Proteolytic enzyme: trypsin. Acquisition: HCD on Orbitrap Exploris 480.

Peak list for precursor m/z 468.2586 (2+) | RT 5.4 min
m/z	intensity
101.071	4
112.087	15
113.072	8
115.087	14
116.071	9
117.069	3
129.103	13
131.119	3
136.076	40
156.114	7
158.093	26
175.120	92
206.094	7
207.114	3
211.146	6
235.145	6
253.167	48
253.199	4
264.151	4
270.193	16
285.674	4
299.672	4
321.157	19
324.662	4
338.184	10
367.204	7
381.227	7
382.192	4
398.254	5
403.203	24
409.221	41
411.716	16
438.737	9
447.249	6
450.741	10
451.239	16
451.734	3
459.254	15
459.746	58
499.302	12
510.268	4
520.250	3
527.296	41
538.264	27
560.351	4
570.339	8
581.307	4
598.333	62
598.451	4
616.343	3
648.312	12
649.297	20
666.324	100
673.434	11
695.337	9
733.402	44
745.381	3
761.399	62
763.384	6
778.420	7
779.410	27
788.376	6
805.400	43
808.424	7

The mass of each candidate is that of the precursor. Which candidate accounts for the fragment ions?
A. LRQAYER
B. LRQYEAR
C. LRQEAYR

Selected: C, LRQEAYR. Series b and y, matched ions: 8 for A, 7 for B and 13 for C.

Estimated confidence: near certain, 99%
Interpreted peaks: 101.071 Imm-Q, 112.087 Imm-R-NH3, 136.076 Imm-Y, 158.093 y1-NH3, 175.120 y1, 253.167 b2-NH3, 264.151 b4++, 270.193 b2, 299.672 b5++, 321.157 y2-NH3, 324.662 y5-H2O++, 338.184 y2, 381.227 b3-NH3, 398.254 b3, 403.203 y6-NH3++, 409.221 y3, 411.716 y6++, 459.254 p-H2O++, 459.746 p-NH3++, 499.302 a4, 510.268 b4-NH3, 520.250 y4-H2O, 527.296 b4, 538.264 y4, 570.339 a5, 581.307 b5-NH3, 598.333 b5, 648.312 y5-H2O, 649.297 y5-NH3, 666.324 y5, 733.402 a6, 761.399 b6, 805.400 y6-NH3